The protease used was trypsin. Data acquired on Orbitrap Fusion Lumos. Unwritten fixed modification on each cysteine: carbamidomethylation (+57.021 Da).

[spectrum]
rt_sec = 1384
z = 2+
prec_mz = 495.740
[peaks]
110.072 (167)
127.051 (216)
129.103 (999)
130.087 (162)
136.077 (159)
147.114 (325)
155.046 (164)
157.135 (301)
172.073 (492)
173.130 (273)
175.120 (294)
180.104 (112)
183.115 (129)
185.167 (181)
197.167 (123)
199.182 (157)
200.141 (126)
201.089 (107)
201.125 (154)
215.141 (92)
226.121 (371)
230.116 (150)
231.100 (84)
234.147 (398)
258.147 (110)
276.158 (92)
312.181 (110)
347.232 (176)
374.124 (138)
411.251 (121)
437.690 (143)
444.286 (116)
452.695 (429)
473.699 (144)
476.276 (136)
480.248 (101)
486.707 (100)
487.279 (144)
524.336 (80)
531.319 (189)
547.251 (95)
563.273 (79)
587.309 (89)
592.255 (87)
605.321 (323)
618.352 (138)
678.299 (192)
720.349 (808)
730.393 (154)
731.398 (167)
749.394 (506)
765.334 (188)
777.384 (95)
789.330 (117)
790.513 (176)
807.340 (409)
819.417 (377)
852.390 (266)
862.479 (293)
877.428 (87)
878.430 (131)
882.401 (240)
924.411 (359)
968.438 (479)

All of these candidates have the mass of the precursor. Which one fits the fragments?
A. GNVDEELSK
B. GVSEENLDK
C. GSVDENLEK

Answer: A
Compare the matched b and y ions: 8 for A, 1 for B and 2 for C.

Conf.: high
Assigned peaks: 147.114 is y1+ | 234.147 is y2+ | 347.232 is y3+ | 476.276 is y4+ | 605.321 is y5+ | 720.349 is y6+ | 819.417 is y7+ | 172.073 is b2+ | 129.103 is y1-H2O+ | 130.087 is y1-NH3+ | 587.309 is y5-H2O+ | 155.046 is b2-NH3+ | 374.124 is DEE internal